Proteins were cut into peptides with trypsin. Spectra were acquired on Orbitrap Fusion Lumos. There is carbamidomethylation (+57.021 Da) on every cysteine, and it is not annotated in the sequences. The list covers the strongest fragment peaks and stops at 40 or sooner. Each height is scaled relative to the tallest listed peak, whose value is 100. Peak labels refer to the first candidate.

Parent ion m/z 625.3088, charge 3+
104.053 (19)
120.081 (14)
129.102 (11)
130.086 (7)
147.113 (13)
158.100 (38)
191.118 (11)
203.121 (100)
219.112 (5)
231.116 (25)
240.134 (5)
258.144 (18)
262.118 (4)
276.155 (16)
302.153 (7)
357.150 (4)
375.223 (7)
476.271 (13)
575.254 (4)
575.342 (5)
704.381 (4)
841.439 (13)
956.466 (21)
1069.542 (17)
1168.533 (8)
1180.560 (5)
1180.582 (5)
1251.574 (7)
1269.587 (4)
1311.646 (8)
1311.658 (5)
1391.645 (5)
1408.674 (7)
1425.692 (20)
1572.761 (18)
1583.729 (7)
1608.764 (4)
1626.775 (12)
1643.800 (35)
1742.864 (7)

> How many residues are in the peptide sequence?
Residue count: 16.

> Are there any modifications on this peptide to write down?
No, nothing to report.

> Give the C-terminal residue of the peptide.
K = lysine.

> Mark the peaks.
- y1, 147.11
- y2, 276.16
- y3, 375.22
- y4, 476.27
- y5, 575.34
- y6, 704.38
- y7, 841.44
- y8, 956.47
- y9, 1069.54
- y11, 1311.66
- y12, 1425.69
- y13, 1572.76
- y14, 1643.80
- y15, 1742.86
- b2, 231.12
- b3, 302.15
- y1-H2O, 129.10
- y1-NH3, 130.09
- y2-H2O, 258.14
- y10-NH3, 1180.58
- y12-NH3, 1408.67
- y14-NH3, 1626.78
- a2, 203.12
- internal AF-CO, 191.12
- internal AF, 219.11
- internal FN, 262.12
- internal NNQ, 357.15
- M immonium, 104.05
- F immonium, 120.08

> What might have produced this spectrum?
#1 MVAFNNQIDHEVTVEK 99%

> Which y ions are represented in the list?
y1, y2, y3, y4, y5, y6, y7, y8, y9, y11, y12, y13, y14 and y15.

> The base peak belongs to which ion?
The peak at m/z 203.121 is a2: the first 2 residues (MV), charge 1+, minus CO.